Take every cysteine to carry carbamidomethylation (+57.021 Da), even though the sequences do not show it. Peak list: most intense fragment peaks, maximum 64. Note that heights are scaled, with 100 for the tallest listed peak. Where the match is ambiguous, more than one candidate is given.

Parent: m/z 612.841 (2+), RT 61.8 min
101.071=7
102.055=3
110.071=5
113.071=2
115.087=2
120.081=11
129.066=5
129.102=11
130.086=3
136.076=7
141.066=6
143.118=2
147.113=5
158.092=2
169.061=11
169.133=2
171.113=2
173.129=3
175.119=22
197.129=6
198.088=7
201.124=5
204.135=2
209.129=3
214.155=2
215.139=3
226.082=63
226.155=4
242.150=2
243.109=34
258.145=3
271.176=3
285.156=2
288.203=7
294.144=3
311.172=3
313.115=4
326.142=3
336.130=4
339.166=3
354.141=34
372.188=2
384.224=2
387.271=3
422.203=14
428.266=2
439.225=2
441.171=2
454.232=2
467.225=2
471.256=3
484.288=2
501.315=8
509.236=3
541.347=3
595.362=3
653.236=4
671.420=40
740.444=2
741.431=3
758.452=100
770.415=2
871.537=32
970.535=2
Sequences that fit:
* D[-18.0106]AGQISGLNVLR: fairly high, 90%
Modified residues: dehydration on D1
Chemical formula: C52H89N17O17
Theoretical neutral mass: 1223.6622 Da
Share of listed intensity explained: 71%
Cleavages seen: 9 of 11
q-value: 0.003
From protein: Stress-70 protein, mitochondrial (HSPA9, P38646)
Protein's organism: Homo sapiens
Residues whose order the peaks leave open: D1-A2, G7-L8
Ions assigned: {"imm. Q": 101.071, "int AG": 129.066, "a2": 141.066, "int GL-28": 143.118, "y1-17": 158.092, "b2": 169.061, "int GL": 171.113, "int IS-28": 173.129, "y1": 175.119, "a3": 198.088, "int IS": 201.124, "int QI-28": 214.155, "b3": 226.082, "int QI": 242.150, "int ISG": 258.145, "y2-17": 271.176, "int GLN": 285.156, "y2": 288.203, "b4-18": 336.130, "b4": 354.141, "int SGLN": 372.188, "int GLNV": 384.224, "y3": 387.271, "b5": 467.225, "y4-17": 484.288, "y4": 501.315, "y6": 671.420, "y7-18": 740.444, "y7-17": 741.431, "y7": 758.452, "y8": 871.537}

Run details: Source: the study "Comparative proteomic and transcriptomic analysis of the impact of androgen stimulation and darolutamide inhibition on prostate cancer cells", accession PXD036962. Source organism: Homo sapiens. The sample: strain: VCaP; material: prostate cancer cell line. The protease here was trypsin. The instrument in this experiment was Q Exactive Plus; ions were fragmented by HCD.